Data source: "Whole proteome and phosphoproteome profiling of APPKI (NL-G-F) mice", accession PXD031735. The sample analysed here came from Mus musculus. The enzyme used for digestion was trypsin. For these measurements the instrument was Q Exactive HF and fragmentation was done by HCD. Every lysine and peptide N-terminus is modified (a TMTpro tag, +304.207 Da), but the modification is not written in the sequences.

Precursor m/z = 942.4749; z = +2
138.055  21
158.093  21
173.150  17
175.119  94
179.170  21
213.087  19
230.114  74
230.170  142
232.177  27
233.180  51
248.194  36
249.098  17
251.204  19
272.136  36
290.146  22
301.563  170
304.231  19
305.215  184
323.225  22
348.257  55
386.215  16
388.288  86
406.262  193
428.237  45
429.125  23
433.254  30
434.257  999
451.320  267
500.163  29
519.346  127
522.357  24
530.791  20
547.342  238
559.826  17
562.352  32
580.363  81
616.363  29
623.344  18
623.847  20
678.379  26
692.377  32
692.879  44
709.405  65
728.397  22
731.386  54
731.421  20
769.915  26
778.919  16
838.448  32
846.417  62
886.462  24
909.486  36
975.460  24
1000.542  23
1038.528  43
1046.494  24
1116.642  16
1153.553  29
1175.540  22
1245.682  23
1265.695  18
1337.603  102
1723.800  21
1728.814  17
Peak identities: 451.320: y1 +K | 580.363: y2 +E | 709.405: y3 +E | 838.448: y4 +E | 406.262: b1 +T | 562.352: y2-H2O | 692.377: y3-NH3 | 305.215: intact tag
Top candidate: TT(+79.97)RRM(+15.99)EEEK [0.80] / T(+79.97)TRRM(+15.99)EEEK [0.10]
Same sequence; the site is what is uncertain.
Protein: Titin (Ttn, A2ASS6) | Protein positions: 10078-10086 | Species: Mus musculus